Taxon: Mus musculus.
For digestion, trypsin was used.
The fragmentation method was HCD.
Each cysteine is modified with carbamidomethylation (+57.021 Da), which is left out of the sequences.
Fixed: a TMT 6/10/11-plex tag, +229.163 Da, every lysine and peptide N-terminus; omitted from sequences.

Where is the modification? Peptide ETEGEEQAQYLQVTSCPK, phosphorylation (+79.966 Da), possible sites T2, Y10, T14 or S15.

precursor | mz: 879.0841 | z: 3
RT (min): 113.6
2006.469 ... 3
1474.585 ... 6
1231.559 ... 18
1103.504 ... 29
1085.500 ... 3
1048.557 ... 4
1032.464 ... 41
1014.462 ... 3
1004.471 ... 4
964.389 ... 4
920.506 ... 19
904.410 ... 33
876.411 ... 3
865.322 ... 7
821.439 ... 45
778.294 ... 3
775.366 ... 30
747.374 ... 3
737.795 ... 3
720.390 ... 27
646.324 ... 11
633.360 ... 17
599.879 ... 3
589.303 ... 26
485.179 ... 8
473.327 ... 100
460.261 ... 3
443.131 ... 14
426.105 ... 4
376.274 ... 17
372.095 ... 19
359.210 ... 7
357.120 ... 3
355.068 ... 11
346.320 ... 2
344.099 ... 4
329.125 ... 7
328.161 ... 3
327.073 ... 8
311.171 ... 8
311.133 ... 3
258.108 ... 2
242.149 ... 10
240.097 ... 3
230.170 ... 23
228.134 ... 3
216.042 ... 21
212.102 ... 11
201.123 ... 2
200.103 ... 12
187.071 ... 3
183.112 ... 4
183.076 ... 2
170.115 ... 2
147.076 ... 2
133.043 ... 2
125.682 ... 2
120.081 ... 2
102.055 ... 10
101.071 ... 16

The modification resides on Y10; written in full, ETEGEEQAQY(+79.97)LQVTSCPK. ion(s): y(5)+ at 821.439, y(6)+ at 920.506 and b(10)+ at 1474.585 | fits: Y10 | does not fit: T14. What is seen for y(4)+ at 720.390, y(5)+ at 821.439 and y(6)+ at 920.506 fits Y10 and does not fit S15. Checked against b(5)+ at 775.366, b(6)+ at 904.410 and b(7)+ at 1032.464: Y10 fits, no fit for T2.

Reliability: 0.99
Interpreted peaks:
376.274: y(1)+
473.327: y(2)+
633.360: y(3)+
720.390: y(4)+
821.439: y(5)+
920.506: y(6)+
1048.557: y(7)+
359.210: b(1)+
460.261: b(2)+
589.303: b(3)+
646.324: b(4)+
775.366: b(5)+
904.410: b(6)+
1032.464: b(7)+
1103.504: b(8)+
1231.559: b(9)+
1474.585: b(10)+
1014.462: b(7)-H2O+
1085.500: b(8)-H2O+
747.374: a(5)+
876.411: a(6)+
1004.471: a(7)+
183.112: int. VT-H2O
187.071: int. EG
200.103: int. QA
201.123: int. VT
228.134: int. QV
240.097: int. EQ-H2O
242.149: int. LQ
258.108: int. EQ
328.161: int. QAQ
329.125: int. Y(+79.97)L-CO
344.099: int. QY(+79.97)-CO
357.120: int. Y(+79.97)L
372.095: int. QY(+79.97)
443.131: int. AQY(+79.97)
485.179: int. QY(+79.97)L
101.071: Imm-Q
102.055: Imm-E
133.043: Imm-C(cam)
216.042: Imm-Y(ph)
230.170: intact tag